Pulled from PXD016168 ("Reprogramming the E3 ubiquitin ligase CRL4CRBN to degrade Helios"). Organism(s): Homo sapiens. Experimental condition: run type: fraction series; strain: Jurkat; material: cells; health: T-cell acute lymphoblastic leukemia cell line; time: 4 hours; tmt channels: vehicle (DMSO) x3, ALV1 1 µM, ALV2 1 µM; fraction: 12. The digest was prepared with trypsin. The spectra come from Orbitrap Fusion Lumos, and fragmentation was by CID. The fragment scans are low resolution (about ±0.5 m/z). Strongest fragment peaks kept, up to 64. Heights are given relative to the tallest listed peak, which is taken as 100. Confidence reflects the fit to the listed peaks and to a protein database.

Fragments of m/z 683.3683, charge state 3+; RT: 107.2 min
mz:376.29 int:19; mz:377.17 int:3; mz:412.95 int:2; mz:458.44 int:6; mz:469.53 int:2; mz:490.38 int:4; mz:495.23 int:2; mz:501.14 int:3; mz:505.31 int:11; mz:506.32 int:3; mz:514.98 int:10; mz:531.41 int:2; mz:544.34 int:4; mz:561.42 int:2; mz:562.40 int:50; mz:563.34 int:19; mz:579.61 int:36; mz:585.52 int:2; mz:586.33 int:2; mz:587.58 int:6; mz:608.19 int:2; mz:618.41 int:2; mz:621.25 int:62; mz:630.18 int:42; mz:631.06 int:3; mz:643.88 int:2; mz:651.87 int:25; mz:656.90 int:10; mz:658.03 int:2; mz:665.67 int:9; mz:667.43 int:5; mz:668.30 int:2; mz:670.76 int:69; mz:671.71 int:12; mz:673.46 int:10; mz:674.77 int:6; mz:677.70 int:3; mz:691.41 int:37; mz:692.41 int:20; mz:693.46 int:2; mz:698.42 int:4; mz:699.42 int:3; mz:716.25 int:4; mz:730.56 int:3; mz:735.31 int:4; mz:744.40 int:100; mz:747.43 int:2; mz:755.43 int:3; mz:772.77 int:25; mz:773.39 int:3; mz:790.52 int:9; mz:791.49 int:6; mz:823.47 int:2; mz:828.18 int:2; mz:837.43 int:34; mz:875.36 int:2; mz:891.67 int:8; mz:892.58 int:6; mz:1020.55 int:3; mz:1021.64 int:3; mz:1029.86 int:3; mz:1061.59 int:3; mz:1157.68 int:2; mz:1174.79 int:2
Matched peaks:
mz,ion
376.29,y1
505.31,y2
506.32,y2 isotope
514.98,b7²⁺
544.34,y3-H2O
562.40,y3
563.34,y3 isotope
579.61,b8²⁺
585.52,b3
630.18,b9²⁺
673.46,y4-H2O
691.41,y4
692.41,y4 isotope
698.42,b4
755.43,b5
772.77,b12²⁺
790.52,y5
791.49,y5 isotope
891.67,y6
1020.55,y7
1157.68,b8
Peptide matches:
  [+229.1629]-FHAIGC[+57.0215]LETVEGEK[+229.1629] (very strong)
Chemical formula: C85[13C]8H148N20[15N]2O27S; Monoisotopic mass: 2047.0814 Da; Mass error: +0.8 ppm; Protein: TNF receptor-associated factor 2 (TRAF2, Q12933); Location: 218-231; Stretches of unproven order: F1-A3, C6-L7